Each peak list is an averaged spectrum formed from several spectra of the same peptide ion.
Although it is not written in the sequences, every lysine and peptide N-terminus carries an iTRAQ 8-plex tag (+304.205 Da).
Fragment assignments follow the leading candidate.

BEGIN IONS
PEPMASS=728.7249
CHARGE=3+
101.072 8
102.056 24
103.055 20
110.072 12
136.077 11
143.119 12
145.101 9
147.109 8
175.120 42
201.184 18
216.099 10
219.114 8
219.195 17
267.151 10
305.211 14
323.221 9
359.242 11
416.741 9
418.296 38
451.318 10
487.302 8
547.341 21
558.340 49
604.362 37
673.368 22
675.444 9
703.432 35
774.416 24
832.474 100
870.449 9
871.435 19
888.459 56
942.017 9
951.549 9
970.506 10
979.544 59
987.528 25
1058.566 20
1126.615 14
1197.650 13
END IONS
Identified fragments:
ion	m/z
b5	832.474
b6	979.544
y8	888.459
y5	558.340
y1	175.120
b1	418.296
b3	604.362
b4	703.432
y9	987.528
y7	774.416
E immonium	102.056
y6	673.368
b2	547.341
y10	1058.566
y8-NH3	871.435
cleaved tag	305.211
b7	1126.615
b8	1197.650
y3	359.242
int(NT)	216.099
y9-NH3	970.506
a4	675.444
y8-H2O	870.449
a6	951.549
y4	487.302
Q immonium	101.072
int(FA)	219.114
Likeliest peptide: IEGVEFFAVNTDAQALR [0.99]
Modified residues: only the fixed ones | Monoisotopic mass: 2183.1529 Da | Explained intensity: 82% | Bonds covered: 15 of 16 | Taxon: Escherichia coli | Order taken from the database: A15-L16

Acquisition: Sample: Escherichia coli. Fragmentation by HCD.